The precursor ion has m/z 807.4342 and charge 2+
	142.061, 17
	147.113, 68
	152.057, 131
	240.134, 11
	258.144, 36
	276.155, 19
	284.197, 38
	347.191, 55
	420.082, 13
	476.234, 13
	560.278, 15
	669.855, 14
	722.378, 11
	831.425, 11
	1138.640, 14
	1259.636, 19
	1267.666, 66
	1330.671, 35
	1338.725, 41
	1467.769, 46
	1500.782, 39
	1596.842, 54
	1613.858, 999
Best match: LGLANNSIRQAEAEK [confident]
Elemental formula: C67H116N22O24 | Calculated mass: 1612.8533 Da | Mass error: +0.3 ppm | Intensity explained: 86% | From protein: AMPK1_CBM domain-containing protein (CELE_F46H5.7, H2L049) | Species: Caenorhabditis elegans
Ions assigned:
147.11 y1
258.14 y2-H2O
276.16 y2
284.20 b3
347.19 y3
476.23 y4
669.86 b13²⁺
722.38 y13²⁺
831.43 y7
1138.64 b11
1259.64 y11
1267.67 b12
1330.67 y12
1338.73 b13
1467.77 b14
1500.78 y14
1613.86 precursor

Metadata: Organism of origin: Caenorhabditis elegans. Experimental condition: material: whole worm lysate, RNA bait pulldown; time: gravid adult; medium: NGM plates with E. coli HB101. The protein sample was treated with trypsin for digestion. Run on Q Exactive. Charge deconvolution was applied to those fragments whose charge was readable.